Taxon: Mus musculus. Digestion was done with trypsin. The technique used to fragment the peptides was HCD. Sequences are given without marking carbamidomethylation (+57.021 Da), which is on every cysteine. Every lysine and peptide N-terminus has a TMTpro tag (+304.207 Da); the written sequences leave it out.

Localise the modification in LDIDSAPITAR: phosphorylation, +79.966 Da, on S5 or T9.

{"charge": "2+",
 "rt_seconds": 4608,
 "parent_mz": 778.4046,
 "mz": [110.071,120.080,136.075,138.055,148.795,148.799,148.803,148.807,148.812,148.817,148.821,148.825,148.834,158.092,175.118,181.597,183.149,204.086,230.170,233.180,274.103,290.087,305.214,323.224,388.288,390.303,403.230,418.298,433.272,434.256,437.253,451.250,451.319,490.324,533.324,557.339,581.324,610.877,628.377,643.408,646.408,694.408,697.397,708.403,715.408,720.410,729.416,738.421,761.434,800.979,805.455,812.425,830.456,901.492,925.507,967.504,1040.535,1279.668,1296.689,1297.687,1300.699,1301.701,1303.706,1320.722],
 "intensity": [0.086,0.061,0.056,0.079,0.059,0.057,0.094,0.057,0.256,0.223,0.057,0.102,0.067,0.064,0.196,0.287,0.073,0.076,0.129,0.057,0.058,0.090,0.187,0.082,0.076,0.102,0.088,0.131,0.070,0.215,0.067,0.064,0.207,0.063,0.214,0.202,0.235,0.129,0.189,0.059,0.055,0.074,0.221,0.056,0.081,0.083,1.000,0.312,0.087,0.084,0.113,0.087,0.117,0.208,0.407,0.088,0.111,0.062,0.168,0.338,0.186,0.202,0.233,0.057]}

y5 at 557.339 and y6 at 628.377 can be matched with the modification on S5, but not with it on T9. LDIDS(ph)APITAR, modified at S5.

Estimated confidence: 0.99
Interpreted peaks: 729.42 [p-H3PO4++], 925.51 [y9-H3PO4], 697.40 [y7-H3PO4], 533.32 [b2], 901.49 [b6-H3PO4], 557.34 [y5], 175.12 [y1], 628.38 [y6], 305.21 [tag ion], 418.30 [b1], 830.46 [b5-H3PO4], 1040.54 [y10-H3PO4], 390.30 [a1], 761.43 [b4], 812.43 [y8-H3PO4], 158.09 [y1-NH3], 646.41 [b3]